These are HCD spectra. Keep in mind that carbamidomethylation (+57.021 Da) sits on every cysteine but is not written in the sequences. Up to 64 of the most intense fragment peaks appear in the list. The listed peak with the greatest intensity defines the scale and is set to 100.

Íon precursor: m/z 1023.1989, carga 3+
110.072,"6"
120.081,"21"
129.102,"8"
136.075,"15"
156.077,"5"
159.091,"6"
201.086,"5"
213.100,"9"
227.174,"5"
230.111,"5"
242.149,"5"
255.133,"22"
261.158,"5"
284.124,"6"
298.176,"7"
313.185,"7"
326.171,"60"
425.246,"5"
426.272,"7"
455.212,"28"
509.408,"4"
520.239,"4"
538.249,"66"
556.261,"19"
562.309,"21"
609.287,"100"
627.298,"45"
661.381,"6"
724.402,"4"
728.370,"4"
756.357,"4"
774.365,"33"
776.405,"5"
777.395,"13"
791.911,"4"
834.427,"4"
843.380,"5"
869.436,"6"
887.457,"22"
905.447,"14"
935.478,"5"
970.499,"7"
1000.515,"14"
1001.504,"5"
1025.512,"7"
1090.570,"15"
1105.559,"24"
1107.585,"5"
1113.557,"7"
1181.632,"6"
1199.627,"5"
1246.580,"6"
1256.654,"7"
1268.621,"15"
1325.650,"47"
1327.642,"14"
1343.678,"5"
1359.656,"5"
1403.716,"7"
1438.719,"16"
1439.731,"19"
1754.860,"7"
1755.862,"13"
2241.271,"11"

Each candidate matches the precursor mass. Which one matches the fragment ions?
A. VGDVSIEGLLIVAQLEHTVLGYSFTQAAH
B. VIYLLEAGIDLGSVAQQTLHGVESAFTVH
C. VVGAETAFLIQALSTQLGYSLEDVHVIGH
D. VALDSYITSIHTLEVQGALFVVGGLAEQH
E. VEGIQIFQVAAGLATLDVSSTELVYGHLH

C (VVGAETAFLIQALSTQLGYSLEDVHVIGH). Matched b and y ions stand at 1 for A, 2 for B, 14 for C, 1 for D and 1 for E.

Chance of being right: 90%
Peaks accounted for:
ion	m/z
immonium H	110.072
immonium F	120.081
immonium Y	136.075
y1	156.077
y2	213.100
internal IQA	313.185
y4	425.246
internal LIQA	426.272
y5	562.309
y6	661.381
y7	776.405
y15^2+	834.427
y16-NH3^2+	869.436
y8	905.447
y9-H2O	1000.515
y19-NH3^2+	1025.512
y20^2+	1090.570
y10	1105.559
y11	1268.621
y12	1325.650
y13	1438.719
y13 isotope	1439.731
y16	1754.860
y16 isotope	1755.862